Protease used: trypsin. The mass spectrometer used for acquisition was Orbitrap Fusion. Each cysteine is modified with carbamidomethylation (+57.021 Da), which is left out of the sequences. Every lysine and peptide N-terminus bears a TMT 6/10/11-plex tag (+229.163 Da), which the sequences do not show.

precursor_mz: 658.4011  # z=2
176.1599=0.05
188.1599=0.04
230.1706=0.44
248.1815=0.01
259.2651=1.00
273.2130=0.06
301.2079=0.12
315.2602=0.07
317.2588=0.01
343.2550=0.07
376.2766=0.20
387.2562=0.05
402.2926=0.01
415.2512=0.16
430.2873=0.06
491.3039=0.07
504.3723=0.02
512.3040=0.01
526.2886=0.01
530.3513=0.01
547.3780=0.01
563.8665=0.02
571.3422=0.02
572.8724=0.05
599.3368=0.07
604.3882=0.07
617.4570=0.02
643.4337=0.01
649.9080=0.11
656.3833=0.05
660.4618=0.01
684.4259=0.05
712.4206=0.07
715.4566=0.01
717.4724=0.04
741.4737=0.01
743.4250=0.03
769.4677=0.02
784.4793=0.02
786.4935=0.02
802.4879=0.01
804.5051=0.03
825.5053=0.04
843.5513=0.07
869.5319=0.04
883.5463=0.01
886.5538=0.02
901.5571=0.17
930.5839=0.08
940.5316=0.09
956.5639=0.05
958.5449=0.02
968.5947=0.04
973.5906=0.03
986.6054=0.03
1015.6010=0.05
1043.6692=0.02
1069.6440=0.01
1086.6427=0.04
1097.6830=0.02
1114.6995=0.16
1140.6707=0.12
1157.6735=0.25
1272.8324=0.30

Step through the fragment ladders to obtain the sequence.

The precursor is at m/z 658.4011, its charge is 2+, and its neutral mass is 1314.788 Da.

y ions: C-terminus first, starting mass water plus a proton (19.018):
y1 376.2766: +357.2588 = K(+229.16)
y2 491.3039: +115.0273 = D
y3 604.3882: +113.0843 = L/I
y4 717.4724: +113.0842 = L/I
y5 804.5051: +87.0327 = S
y6 901.5571: +97.0520 = P
y7 1015.6010: +114.0439 = N
Gap between the last y ion and the whole peptide (MH+): 300.19 = A with the terminal +229.16

b ions in order from the N-terminus, measured from a proton (1.007):
b1 301.2079: +300.2006 = A with the terminal +229.16
b2 415.2512: +114.0433 = N
b3 512.3040: +97.0528 = P
b4 599.3368: +87.0328 = S
b5 712.4206: +113.0838 = L/I
b6 825.5053: +113.0847 = L/I
b7 940.5316: +115.0263 = D
What remains between the final b ion and the whole peptide (MH+, less water)? 357.25 = K(+229.16)

Result: ANPSLLDK, 1314.791 Da (calculated). The masses do not tell L from I, so that choice is not read from the ladders.

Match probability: 99%
Marked peaks: 376.2766 -> y1, 491.3039 -> y2, 604.3882 -> y3, 717.4724 -> y4, 804.5051 -> y5, 901.5571 -> y6, 1015.6010 -> y7, 301.2079 -> b1, 415.2512 -> b2, 512.3040 -> b3, 599.3368 -> b4, 712.4206 -> b5, 825.5053 -> b6, 940.5316 -> b7, 786.4935 -> y5-H2O, 883.5463 -> y6-H2O, 273.2130 -> a1, 387.2562 -> a2, 571.3422 -> a4, 684.4259 -> a5, 526.2886 -> int PSLLD, 230.1706 -> tag ion